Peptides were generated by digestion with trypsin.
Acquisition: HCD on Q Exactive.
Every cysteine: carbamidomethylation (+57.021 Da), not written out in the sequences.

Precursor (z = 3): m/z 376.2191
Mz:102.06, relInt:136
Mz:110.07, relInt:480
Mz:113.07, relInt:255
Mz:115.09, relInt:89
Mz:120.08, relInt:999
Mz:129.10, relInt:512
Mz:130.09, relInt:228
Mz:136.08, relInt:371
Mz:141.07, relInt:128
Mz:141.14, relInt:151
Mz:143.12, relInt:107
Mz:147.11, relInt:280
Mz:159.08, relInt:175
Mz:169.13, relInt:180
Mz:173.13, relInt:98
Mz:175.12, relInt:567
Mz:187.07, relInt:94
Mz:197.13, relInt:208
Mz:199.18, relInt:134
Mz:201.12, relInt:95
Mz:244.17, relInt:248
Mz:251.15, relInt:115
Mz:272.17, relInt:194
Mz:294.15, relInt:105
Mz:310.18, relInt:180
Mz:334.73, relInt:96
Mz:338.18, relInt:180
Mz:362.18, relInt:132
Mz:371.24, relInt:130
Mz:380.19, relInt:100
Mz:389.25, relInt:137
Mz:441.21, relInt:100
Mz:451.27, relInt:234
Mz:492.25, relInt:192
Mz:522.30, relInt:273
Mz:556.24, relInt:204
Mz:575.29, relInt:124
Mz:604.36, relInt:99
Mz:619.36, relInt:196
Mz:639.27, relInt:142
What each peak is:
imm. E 102.06
imm. H 110.07
imm. Y 136.08
y1 175.12
y5 2+ 310.18
y2 338.18
int(HEI-H2O) 362.18
int(HEI) 380.19
y3 451.27
y4 522.30
y5 619.36
Hits:
1. KHEIPALYR [secure]
Elemental formula: C52H83N15O13
Calculated mass: 1125.6295 Da
Precursor error: +5.3 ppm
Matched intensity: 34%
Bond coverage: 5 of 8
Measured neutral mass: 1125.635 Da
Order not fixed by the main ion series: K1-I4